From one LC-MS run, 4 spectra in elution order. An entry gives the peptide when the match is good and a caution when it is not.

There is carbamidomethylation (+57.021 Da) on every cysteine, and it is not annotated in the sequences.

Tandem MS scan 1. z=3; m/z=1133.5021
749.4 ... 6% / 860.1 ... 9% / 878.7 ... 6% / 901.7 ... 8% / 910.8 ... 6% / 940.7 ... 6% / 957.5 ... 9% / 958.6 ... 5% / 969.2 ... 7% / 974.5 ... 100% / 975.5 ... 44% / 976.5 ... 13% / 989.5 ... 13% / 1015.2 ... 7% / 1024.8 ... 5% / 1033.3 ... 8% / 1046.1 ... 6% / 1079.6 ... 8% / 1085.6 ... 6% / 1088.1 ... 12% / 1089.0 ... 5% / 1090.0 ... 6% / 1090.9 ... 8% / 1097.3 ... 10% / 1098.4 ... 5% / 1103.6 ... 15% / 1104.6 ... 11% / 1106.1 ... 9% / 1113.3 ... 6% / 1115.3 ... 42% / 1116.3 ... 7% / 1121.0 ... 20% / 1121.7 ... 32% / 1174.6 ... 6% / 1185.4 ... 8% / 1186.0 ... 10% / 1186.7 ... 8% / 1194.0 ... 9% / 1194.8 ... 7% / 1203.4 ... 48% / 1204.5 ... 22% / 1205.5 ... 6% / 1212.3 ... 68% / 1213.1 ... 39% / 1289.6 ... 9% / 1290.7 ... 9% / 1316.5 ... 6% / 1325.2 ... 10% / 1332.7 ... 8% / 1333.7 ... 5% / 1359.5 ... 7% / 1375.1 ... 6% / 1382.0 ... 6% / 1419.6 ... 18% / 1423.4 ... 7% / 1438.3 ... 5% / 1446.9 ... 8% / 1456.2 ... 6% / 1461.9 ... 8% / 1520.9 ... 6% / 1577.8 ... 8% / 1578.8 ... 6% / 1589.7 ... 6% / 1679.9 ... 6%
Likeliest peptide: EGTYTEKHEVDTAQETGTSQTEPQNENTSGK picked at isotope +2
Chance of being right: 0.80
Not ruled out: EGTYTEKHEVDTAQ(+0.98)ETGTSQTEPQNENTSGK picked at isotope +1, 0.15; EGTYTEKHEVDTAQETGTSQ(+0.98)TEPQNENTSGK picked at isotope +1, 0.05
Deamidation and a 13C precursor both add about 1 Da.
Ions assigned (best match):
749.4 ... 6% [y(7)] / 860.1 ... 9% [b(15) 2+] / 878.7 ... 6% [?] / 901.7 ... 8% [?] / 910.8 ... 6% [?] / 940.7 ... 6% [?] / 957.5 ... 9% [y(9)-NH3] / 958.6 ... 5% [y(9)-NH3 M+1] / 969.2 ... 7% [?] / 974.5 ... 100% [y(9)] / 975.5 ... 44% [y(9) M+1] / 976.5 ... 13% [?] / 989.5 ... 13% [b(18) 2+] / 1015.2 ... 7% [?] / 1024.8 ... 5% [?] / 1033.3 ... 8% [b(19) 2+] / 1046.1 ... 6% [?] / 1079.6 ... 8% [?] / 1085.6 ... 6% [y(10)-H2O] / 1088.1 ... 12% [b(20)-H2O 2+] / 1089.0 ... 5% [?] / 1090.0 ... 6% [?] / 1090.9 ... 8% [?] / 1097.3 ... 10% [b(20) 2+] / 1098.4 ... 5% [?] / 1103.6 ... 15% [y(10)] / 1104.6 ... 11% [y(10) M+1] / 1106.1 ... 9% [?] / 1113.3 ... 6% [?] / 1115.3 ... 42% [?] / 1116.3 ... 7% [?] / 1121.0 ... 20% [?] / 1121.7 ... 32% [?] / 1174.6 ... 6% [b(10)] / 1185.4 ... 8% [?] / 1186.0 ... 10% [?] / 1186.7 ... 8% [?] / 1194.0 ... 9% [?] / 1194.8 ... 7% [?] / 1203.4 ... 48% [?] / 1204.5 ... 22% [?] / 1205.5 ... 6% [?] / 1212.3 ... 68% [b(22) 2+] / 1213.1 ... 39% [?] / 1289.6 ... 9% [b(11)] / 1290.7 ... 9% [?] / 1316.5 ... 6% [?] / 1325.2 ... 10% [?] / 1332.7 ... 8% [y(12)] / 1333.7 ... 5% [y(12) M+1] / 1359.5 ... 7% [?] / 1375.1 ... 6% [?] / 1382.0 ... 6% [?] / 1419.6 ... 18% [y(13)] / 1423.4 ... 7% [y(26) 2+] / 1438.3 ... 5% [?] / 1446.9 ... 8% [?] / 1456.2 ... 6% [?] / 1461.9 ... 8% [?] / 1520.9 ... 6% [y(14)] / 1577.8 ... 8% [y(15)] / 1578.8 ... 6% [y(15) M+1] / 1589.7 ... 6% [b(14)] / 1679.9 ... 6% [?]

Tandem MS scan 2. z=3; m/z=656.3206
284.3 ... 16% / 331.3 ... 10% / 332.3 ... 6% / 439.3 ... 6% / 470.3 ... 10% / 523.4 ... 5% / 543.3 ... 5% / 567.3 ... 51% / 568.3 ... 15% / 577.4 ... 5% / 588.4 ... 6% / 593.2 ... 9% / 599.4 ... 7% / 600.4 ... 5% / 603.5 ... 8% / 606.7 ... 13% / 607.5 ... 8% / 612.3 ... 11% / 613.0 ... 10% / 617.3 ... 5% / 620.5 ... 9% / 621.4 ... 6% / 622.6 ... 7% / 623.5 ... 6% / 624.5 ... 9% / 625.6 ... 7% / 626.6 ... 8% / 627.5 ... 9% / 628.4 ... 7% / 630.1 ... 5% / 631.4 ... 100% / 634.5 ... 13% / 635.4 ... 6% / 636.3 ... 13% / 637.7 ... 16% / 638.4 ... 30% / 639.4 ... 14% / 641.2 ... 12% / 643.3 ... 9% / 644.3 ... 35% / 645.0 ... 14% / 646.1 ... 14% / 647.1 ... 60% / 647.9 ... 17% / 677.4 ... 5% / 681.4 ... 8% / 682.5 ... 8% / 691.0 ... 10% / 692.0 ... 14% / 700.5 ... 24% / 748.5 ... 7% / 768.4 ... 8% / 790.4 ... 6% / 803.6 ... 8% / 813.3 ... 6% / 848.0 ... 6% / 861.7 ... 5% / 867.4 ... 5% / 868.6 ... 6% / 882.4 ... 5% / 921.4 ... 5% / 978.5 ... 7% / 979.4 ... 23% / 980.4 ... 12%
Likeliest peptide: IKYEQGAMYNSNPPTPR picked at isotope +1
Chance of being right: 0.99
Not ruled out: none
Theoretical neutral mass: 1964.9414 Da
Bond coverage: 9 of 16
Ions assigned:
284.3 ... 16% [y(5) 2+] / 331.3 ... 10% [?] / 332.3 ... 6% [?] / 439.3 ... 6% [?] / 470.3 ... 10% [y(4)] / 523.4 ... 5% [y(9) 2+] / 543.3 ... 5% [?] / 567.3 ... 51% [y(5)] / 568.3 ... 15% [y(5) M+1] / 577.4 ... 5% [?] / 588.4 ... 6% [?] / 593.2 ... 9% [?] / 599.4 ... 7% [?] / 600.4 ... 5% [?] / 603.5 ... 8% [?] / 606.7 ... 13% [?] / 607.5 ... 8% [?] / 612.3 ... 11% [?] / 613.0 ... 10% [?] / 617.3 ... 5% [?] / 620.5 ... 9% [?] / 621.4 ... 6% [?] / 622.6 ... 7% [?] / 623.5 ... 6% [?] / 624.5 ... 9% [y(11) 2+] / 625.6 ... 7% [?] / 626.6 ... 8% [?] / 627.5 ... 9% [?] / 628.4 ... 7% [?] / 630.1 ... 5% [?] / 631.4 ... 100% [?] / 634.5 ... 13% [?] / 635.4 ... 6% [?] / 636.3 ... 13% [?] / 637.7 ... 16% [?] / 638.4 ... 30% [?] / 639.4 ... 14% [?] / 641.2 ... 12% [?] / 643.3 ... 9% [b(11) 2+] / 644.3 ... 35% [?] / 645.0 ... 14% [?] / 646.1 ... 14% [?] / 647.1 ... 60% [?] / 647.9 ... 17% [?] / 677.4 ... 5% [?] / 681.4 ... 8% [y(6)] / 682.5 ... 8% [?] / 691.0 ... 10% [?] / 692.0 ... 14% [?] / 700.5 ... 24% [b(12) 2+] / 748.5 ... 7% [?] / 768.4 ... 8% [y(7)] / 790.4 ... 6% [b(7)] / 803.6 ... 8% [?] / 813.3 ... 6% [?] / 848.0 ... 6% [b(15) 2+] / 861.7 ... 5% [?] / 867.4 ... 5% [?] / 868.6 ... 6% [?] / 882.4 ... 5% [y(8)] / 921.4 ... 5% [b(8)] / 978.5 ... 7% [?] / 979.4 ... 23% [?] / 980.4 ... 12% [?]

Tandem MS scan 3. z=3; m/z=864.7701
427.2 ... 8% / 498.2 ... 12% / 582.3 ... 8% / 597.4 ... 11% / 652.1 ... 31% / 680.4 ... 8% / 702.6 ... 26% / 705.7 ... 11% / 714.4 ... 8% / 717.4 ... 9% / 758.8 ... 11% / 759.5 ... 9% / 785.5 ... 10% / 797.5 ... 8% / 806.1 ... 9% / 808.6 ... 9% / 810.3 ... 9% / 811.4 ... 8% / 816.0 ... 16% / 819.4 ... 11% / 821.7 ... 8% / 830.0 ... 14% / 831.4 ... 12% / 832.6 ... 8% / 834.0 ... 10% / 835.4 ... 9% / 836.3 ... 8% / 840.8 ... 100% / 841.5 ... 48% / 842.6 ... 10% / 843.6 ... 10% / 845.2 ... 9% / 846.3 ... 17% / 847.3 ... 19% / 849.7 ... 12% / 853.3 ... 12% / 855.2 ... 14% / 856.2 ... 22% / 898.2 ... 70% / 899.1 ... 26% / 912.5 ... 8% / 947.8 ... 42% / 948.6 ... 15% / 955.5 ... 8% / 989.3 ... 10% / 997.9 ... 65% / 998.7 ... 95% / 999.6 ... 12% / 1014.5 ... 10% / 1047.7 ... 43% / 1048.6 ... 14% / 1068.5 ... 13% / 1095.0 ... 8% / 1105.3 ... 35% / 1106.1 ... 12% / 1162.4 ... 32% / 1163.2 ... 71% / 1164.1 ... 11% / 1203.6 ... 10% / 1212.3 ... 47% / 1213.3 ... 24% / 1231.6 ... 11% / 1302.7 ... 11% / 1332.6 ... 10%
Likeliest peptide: APVDDVTVDYLTPLHVAAHCGNVK picked at isotope +1
Chance of being right: 0.99
Not ruled out: none
Theoretical neutral mass: 2590.2850 Da
Bond coverage: 16 of 23
Species: Magallana gigas
Ions assigned:
427.2 ... 8% [?] / 498.2 ... 12% [b(5)] / 582.3 ... 8% [?] / 597.4 ... 11% [b(6)] / 652.1 ... 31% [y(12) 2+] / 680.4 ... 8% [b(7)-H2O] / 702.6 ... 26% [y(13) 2+] / 705.7 ... 11% [?] / 714.4 ... 8% [y(6)] / 717.4 ... 9% [?] / 758.8 ... 11% [y(14) 2+] / 759.5 ... 9% [?] / 785.5 ... 10% [y(7)] / 797.5 ... 8% [b(8)] / 806.1 ... 9% [?] / 808.6 ... 9% [y(22) 3+] / 810.3 ... 9% [?] / 811.4 ... 8% [?] / 816.0 ... 16% [b(23) 3+] / 819.4 ... 11% [b(15) 2+] / 821.7 ... 8% [?] / 830.0 ... 14% [?] / 831.4 ... 12% [?] / 832.6 ... 8% [?] / 834.0 ... 10% [?] / 835.4 ... 9% [?] / 836.3 ... 8% [?] / 840.8 ... 100% [y(15) 2+ or y(23) 3+] / 841.5 ... 48% [?] / 842.6 ... 10% [?] / 843.6 ... 10% [?] / 845.2 ... 9% [?] / 846.3 ... 17% [?] / 847.3 ... 19% [?] / 849.7 ... 12% [?] / 853.3 ... 12% [?] / 855.2 ... 14% [?] / 856.2 ... 22% [y(8)] / 898.2 ... 70% [y(16) 2+] / 899.1 ... 26% [?] / 912.5 ... 8% [b(9)] / 947.8 ... 42% [y(17) 2+] / 948.6 ... 15% [?] / 955.5 ... 8% [y(9)] / 989.3 ... 10% [?] / 997.9 ... 65% [y(18) 2+] / 998.7 ... 95% [?] / 999.6 ... 12% [?] / 1014.5 ... 10% [?] / 1047.7 ... 43% [y(19) 2+] / 1048.6 ... 14% [?] / 1068.5 ... 13% [?] / 1095.0 ... 8% [?] / 1105.3 ... 35% [y(20) 2+] / 1106.1 ... 12% [?] / 1162.4 ... 32% [y(21) 2+] / 1163.2 ... 71% [?] / 1164.1 ... 11% [?] / 1203.6 ... 10% [?] / 1212.3 ... 47% [y(22) 2+] / 1213.3 ... 24% [?] / 1231.6 ... 11% [?] / 1302.7 ... 11% [y(12)] / 1332.6 ... 10% [?]

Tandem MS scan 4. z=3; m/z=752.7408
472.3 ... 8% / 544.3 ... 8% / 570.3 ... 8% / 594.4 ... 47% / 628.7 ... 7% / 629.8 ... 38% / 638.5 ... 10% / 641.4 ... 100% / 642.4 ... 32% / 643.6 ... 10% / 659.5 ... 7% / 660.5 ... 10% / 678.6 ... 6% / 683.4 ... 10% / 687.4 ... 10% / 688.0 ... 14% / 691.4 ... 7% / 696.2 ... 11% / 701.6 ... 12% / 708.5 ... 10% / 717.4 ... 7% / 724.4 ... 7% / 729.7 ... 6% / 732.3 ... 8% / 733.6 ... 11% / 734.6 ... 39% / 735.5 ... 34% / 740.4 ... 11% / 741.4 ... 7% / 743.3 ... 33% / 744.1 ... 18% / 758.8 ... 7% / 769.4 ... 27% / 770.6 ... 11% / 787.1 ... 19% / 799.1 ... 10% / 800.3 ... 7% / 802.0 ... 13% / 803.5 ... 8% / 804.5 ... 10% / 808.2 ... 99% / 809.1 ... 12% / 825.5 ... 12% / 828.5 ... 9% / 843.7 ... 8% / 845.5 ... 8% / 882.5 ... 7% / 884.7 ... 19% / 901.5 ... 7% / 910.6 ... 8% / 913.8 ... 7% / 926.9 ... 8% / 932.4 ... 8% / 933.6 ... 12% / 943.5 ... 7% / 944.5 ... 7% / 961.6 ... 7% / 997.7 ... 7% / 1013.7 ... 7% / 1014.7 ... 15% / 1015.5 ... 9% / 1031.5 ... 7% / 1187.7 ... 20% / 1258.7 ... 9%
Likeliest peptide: LIDDLIGKTQEFLQPNPASR picked at isotope +1
Chance of being right: 0.99
Not ruled out: none
Theoretical neutral mass: 2254.1957 Da
Bond coverage: 9 of 19
Ions assigned:
472.3 ... 8% [?] / 544.3 ... 8% [y(5)] / 570.3 ... 8% [b(5)] / 594.4 ... 47% [?] / 628.7 ... 7% [?] / 629.8 ... 38% [?] / 638.5 ... 10% [?] / 641.4 ... 100% [y(6)] / 642.4 ... 32% [y(6) M+1] / 643.6 ... 10% [?] / 659.5 ... 7% [?] / 660.5 ... 10% [?] / 678.6 ... 6% [?] / 683.4 ... 10% [b(6)] / 687.4 ... 10% [b(12) 2+] / 688.0 ... 14% [?] / 691.4 ... 7% [?] / 696.2 ... 11% [?] / 701.6 ... 12% [?] / 708.5 ... 10% [?] / 717.4 ... 7% [?] / 724.4 ... 7% [?] / 729.7 ... 6% [?] / 732.3 ... 8% [?] / 733.6 ... 11% [?] / 734.6 ... 39% [?] / 735.5 ... 34% [?] / 740.4 ... 11% [b(7)] / 741.4 ... 7% [?] / 743.3 ... 33% [?] / 744.1 ... 18% [b(13) 2+] / 758.8 ... 7% [?] / 769.4 ... 27% [y(7)] / 770.6 ... 11% [y(7) M+1] / 787.1 ... 19% [y(14) 2+] / 799.1 ... 10% [b(14)-H2O 2+] / 800.3 ... 7% [?] / 802.0 ... 13% [?] / 803.5 ... 8% [?] / 804.5 ... 10% [?] / 808.2 ... 99% [b(14) 2+] / 809.1 ... 12% [?] / 825.5 ... 12% [?] / 828.5 ... 9% [?] / 843.7 ... 8% [y(15) 2+] / 845.5 ... 8% [?] / 882.5 ... 7% [y(8)] / 884.7 ... 19% [?] / 901.5 ... 7% [?] / 910.6 ... 8% [?] / 913.8 ... 7% [b(16) 2+] / 926.9 ... 8% [?] / 932.4 ... 8% [?] / 933.6 ... 12% [?] / 943.5 ... 7% [?] / 944.5 ... 7% [?] / 961.6 ... 7% [?] / 997.7 ... 7% [b(18) 2+] / 1013.7 ... 7% [?] / 1014.7 ... 15% [?] / 1015.5 ... 9% [?] / 1031.5 ... 7% [?] / 1187.7 ... 20% [?] / 1258.7 ... 9% [?]

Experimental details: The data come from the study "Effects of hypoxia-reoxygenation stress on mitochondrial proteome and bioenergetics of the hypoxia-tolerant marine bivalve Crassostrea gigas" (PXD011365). Source species: Magallana gigas. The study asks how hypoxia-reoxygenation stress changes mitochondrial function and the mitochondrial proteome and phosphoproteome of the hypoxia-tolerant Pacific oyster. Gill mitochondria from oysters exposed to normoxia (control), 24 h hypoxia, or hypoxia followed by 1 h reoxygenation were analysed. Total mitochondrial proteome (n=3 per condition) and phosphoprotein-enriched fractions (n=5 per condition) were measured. Recorded for this sample: material: gill mitochondria; extract: phosphoprotein-enriched mitochondrial proteins. The digesting enzyme was trypsin. Acquired with CID fragmentation. Fragment tolerance: 0.5 m/z.